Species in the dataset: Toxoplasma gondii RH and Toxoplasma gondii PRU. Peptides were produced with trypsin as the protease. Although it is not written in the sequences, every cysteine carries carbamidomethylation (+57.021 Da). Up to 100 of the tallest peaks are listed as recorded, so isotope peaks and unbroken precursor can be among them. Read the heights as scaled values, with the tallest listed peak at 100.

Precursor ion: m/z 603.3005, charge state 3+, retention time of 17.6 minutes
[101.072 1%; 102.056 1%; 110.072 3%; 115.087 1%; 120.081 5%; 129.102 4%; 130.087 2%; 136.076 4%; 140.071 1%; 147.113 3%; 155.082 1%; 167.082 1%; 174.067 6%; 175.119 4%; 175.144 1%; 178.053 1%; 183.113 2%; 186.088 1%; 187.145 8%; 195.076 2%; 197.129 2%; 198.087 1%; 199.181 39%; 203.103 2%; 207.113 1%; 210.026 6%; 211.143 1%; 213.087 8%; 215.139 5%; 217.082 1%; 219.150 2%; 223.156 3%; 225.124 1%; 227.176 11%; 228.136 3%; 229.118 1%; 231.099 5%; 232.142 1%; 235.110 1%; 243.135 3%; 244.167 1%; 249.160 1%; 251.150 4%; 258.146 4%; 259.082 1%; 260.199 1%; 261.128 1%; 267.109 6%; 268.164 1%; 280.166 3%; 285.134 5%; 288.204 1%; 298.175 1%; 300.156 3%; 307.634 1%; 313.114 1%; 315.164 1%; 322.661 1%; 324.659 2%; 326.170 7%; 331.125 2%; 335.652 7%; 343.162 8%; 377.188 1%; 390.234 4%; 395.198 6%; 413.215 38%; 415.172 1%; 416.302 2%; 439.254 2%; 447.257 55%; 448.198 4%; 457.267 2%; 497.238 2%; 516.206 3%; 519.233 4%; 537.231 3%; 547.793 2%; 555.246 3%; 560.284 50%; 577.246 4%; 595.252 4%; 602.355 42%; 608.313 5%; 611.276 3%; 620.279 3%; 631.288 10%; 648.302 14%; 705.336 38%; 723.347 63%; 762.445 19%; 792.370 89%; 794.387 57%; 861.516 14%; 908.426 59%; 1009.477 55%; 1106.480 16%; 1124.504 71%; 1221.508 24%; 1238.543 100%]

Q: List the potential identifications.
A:
1) LIETLNDTNAYFHEK (0.99)

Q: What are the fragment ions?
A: 102.056 = imm E, 110.072 = imm H, 120.081 = imm F, 129.102 = y1-H2O+, 130.087 = y1-NH3+, 136.076 = imm Y, 147.113 = y1+, 186.088 = int NA, 187.145 = int TL-CO, 197.129 = int TL-H2O, 199.181 = a2+, 203.103 = int ET-CO, 207.113 = y3++, 213.087 = int ET-H2O, 215.139 = int TL, 217.082 = int DT, 225.124 = int IE-H2O, 227.176 = b2+, 228.136 = int LN, 231.099 = int ET, 235.110 = int AY, 243.135 = int IE, 258.146 = y2-H2O+, 267.109 = int HE, 285.134 = int FH, 313.114 = int NDT-H2O, 331.125 = int NDT, 343.162 = int LND, 413.215 = y3+, 439.254 = b4-H2O+, 448.198 = int YFH, 457.267 = b4+, 519.233 = int AYFH, 560.284 = y4+, 577.246 = int YFHE, 705.336 = y5-H2O+, 723.347 = y5+, 794.387 = y6+, 908.426 = y7+, 1009.477 = y8+, 1124.504 = y9+, 1238.543 = y10+

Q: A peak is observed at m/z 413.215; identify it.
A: The peak at m/z 413.215 comes from y3+, that is, the last 3 residues (HEK), charge 1+.